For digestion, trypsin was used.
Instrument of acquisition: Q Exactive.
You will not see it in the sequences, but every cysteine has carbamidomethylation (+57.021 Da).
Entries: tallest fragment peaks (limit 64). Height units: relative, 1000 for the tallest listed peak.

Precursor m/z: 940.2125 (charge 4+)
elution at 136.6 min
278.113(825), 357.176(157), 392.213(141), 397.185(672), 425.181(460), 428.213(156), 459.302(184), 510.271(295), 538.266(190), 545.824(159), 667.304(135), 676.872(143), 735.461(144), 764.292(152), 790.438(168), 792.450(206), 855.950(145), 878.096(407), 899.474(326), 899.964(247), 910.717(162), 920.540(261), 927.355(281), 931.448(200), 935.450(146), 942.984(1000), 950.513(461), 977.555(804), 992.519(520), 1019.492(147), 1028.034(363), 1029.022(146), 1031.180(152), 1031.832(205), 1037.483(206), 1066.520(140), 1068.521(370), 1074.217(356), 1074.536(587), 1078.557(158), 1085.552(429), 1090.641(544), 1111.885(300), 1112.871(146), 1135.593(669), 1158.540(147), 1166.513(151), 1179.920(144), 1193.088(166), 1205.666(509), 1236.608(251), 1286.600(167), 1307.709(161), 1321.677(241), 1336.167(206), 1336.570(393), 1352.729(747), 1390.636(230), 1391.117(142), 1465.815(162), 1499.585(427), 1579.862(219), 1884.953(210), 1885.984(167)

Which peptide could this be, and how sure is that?
1. GYGFIEYEKAQSSQDAVSSMNLFDLGGQYLRVGK 99%

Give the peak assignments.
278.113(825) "b3", 357.176(157) "n/a", 392.213(141) "n/a", 397.185(672) "a4", 425.181(460) "b4", 428.213(156) "n/a", 459.302(184) "y4", 510.271(295) "a5", 538.266(190) "b5", 545.824(159) "y10^2", 667.304(135) "b6", 676.872(143) "y12^2", 735.461(144) "y6", 764.292(152) "n/a", 790.438(168) "y14^2", 792.450(206) "n/a", 855.950(145) "y15^2", 878.096(407) "n/a", 899.474(326) "y16^2", 899.964(247) "n/a", 910.717(162) "n/a", 920.540(261) "y8", 927.355(281) "n/a", 931.448(200) "n/a", 935.450(146) "n/a", 942.984(1000) "y17^2", 950.513(461) "n/a", 977.555(804) "y9", 992.519(520) "y18^2", 1019.492(147) "n/a", 1028.034(363) "y19^2", 1029.022(146) "n/a", 1031.180(152) "y28^3", 1031.832(205) "n/a", 1037.483(206) "n/a", 1066.520(140) "n/a", 1068.521(370) "n/a", 1074.217(356) "n/a", 1074.536(587) "n/a", 1078.557(158) "n/a", 1085.552(429) "y20^2", 1090.641(544) "y10", 1111.885(300) "y30^3", 1112.871(146) "n/a", 1135.593(669) "n/a", 1158.540(147) "b10", 1166.513(151) "n/a", 1179.920(144) "y32^3", 1193.088(166) "y22^2", 1205.666(509) "y11", 1236.608(251) "y23^2", 1286.600(167) "b11", 1307.709(161) "n/a", 1321.677(241) "n/a", 1336.167(206) "y25^2", 1336.570(393) "n/a", 1352.729(747) "y12", 1390.636(230) "n/a", 1391.117(142) "b25^2", 1465.815(162) "y13", 1499.585(427) "n/a", 1579.862(219) "y14", 1884.953(210) "y17", 1885.984(167) "n/a"